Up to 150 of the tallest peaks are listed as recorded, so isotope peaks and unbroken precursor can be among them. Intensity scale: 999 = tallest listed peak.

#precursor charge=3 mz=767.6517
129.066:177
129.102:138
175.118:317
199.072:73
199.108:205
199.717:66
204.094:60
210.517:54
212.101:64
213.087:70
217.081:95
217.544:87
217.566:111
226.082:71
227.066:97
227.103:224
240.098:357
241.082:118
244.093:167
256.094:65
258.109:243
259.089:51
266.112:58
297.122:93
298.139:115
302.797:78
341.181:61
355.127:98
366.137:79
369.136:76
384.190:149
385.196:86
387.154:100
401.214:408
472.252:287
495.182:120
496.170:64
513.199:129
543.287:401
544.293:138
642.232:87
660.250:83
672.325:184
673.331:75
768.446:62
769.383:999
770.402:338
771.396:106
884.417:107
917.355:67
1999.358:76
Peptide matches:
* EQGSEQEEQDEQDPEAAPER 90%
Modifications: none; Chemical formula: C90H137N27O44; Explained intensity: 68%; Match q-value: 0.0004; Residues the ladder does not order: E1-Q2, G3-E8, Q9-Q12, P18-E19
Assignments:
769.383  y7
401.214  y3
543.287  y5
240.098  b2-H2O
175.118  y1
472.252  y4
258.109  b2
227.103  int(PE)
199.108  int(PE-CO)
672.325  y6
244.093  int(QD)
384.190  y3-NH3
544.293  y5 iso1
513.199  b5-H2O
241.082  b2-NH3
298.139  int(PEA)
884.417  y8
387.154  int(EQE)
217.081  int(SE)
297.122  b3-H2O
642.232  b6-NH3
673.331  y6 iso1
199.072  int(SE-H2O)
213.087  int(DP)
917.355  b8

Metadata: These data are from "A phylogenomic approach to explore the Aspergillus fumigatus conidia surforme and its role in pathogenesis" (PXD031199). The sample: material: conidial surface peptides (trypsin shaving); medium: potato dextrose agar. Digested with trypsin. Measured on Q Exactive HF.